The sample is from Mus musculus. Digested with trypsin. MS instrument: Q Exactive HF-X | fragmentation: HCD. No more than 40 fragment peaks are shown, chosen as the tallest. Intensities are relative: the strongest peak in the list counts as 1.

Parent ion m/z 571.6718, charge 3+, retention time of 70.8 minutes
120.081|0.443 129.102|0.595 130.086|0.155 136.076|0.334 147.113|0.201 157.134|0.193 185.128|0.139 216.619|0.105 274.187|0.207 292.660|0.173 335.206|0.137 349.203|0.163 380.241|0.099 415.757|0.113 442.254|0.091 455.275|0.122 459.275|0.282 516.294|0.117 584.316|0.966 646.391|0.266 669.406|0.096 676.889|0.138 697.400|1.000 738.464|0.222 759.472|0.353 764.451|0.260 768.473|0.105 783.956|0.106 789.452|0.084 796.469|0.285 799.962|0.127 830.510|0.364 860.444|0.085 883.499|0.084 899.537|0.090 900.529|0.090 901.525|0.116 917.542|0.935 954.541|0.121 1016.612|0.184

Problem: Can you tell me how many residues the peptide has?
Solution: 15 amino acid residues.

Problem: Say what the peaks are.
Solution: y1-H2O (129.102); y1-NH3 (130.086); y1 (147.113); int(AL-CO) (157.134); int(AL) (185.128); b5^2 (292.660); b6^2 (349.203); y6^2 (380.241); y7^2 (415.757); b8^2 (442.254); b4 (455.275); y8^2 (459.275); b5 (584.316); y5 (646.391); a6 (669.406); b12^2 (676.889); b6 (697.400); y6 (759.472); a7 (768.473); b14^2 (783.956); b7 (796.469); y7 (830.510); b8 (883.499); y8-H2O (899.537); y8 (917.542); b9 (954.541); y9 (1016.612)

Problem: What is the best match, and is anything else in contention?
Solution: ARVQELVSALERLTK
How sure: 0.99

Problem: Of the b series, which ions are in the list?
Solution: b4, b5, b6, b7, b8, b9, b12 and b14.

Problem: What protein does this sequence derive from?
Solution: Mutated in colorectal cancers (Mcc, E9PWI3), residues 909 to 923.